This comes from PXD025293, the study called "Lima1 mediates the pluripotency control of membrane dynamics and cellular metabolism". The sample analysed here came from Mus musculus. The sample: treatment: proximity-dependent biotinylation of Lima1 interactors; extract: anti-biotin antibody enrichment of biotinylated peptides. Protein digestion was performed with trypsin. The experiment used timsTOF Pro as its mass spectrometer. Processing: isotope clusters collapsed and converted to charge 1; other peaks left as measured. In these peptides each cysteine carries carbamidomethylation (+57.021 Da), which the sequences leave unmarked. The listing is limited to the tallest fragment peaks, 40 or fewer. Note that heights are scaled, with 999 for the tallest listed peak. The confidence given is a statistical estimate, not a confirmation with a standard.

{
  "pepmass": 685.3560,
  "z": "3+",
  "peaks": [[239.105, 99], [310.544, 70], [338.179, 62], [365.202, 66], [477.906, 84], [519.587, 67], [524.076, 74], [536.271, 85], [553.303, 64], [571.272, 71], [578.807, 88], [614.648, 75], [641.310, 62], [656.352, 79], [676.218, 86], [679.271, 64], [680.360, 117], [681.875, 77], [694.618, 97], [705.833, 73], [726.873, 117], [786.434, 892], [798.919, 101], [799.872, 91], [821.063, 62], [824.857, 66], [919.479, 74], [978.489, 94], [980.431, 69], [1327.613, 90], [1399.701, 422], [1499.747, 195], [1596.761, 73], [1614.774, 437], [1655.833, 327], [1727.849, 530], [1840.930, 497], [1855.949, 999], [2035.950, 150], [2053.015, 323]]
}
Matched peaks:
| m/z | ion |
|---|---|
| 1727.849 | y15 |
| 1840.930 | y16 |
| 1614.774 | y14 |
| 1499.747 | y13 |
| 656.352 | b6 |
| 1596.761 | y14-H2O |
Possible sequences:
#1 VNLIDTPGHVDFTLEVER (0.90)
Molecular formula: C91H144N24O30
Calculated monoisotopic mass: 2053.0480 Da
Mass error: -0.9 ppm
Share of listed intensity explained: 25%
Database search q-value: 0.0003
Species: Mus musculus
Neutral mass: 2053.046 Da